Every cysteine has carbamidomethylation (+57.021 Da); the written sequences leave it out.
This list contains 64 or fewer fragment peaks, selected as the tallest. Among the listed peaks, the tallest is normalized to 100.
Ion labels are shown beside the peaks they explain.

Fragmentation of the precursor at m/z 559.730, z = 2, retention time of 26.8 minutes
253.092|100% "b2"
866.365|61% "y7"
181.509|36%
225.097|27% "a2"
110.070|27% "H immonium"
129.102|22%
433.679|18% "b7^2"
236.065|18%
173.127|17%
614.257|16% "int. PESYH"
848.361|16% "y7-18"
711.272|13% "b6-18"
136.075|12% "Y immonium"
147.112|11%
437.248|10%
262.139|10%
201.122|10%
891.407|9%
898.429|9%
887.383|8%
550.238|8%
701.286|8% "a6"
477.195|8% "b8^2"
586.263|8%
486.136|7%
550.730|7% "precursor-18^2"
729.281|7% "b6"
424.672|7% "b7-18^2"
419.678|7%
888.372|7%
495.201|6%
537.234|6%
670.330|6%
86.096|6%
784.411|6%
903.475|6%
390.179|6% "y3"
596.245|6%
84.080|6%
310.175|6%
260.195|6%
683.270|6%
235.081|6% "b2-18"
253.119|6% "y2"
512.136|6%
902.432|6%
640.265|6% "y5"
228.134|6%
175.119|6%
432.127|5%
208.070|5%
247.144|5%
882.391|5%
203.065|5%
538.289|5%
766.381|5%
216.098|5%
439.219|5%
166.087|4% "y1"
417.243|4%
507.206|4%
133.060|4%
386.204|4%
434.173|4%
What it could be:
- DHPESYHSF (prob. 95%)
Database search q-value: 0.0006
Observed mass: 1117.445 Da
Specificity: one end was not made by the enzyme
Order not shown by the fragments: D1-H2, P3-E4, S5-Y6

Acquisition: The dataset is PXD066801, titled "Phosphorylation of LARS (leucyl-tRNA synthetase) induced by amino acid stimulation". Sample: Homo sapiens. Sample conditions: strain: HEK293T; material: cells; genotype: overexpression of FLAG-tagged LARS; extract: anti-FLAG affinity purification, in-gel digest of LARS band. Cleavage enzyme: trypsin. The experiment used Orbitrap Eclipse as its mass spectrometer.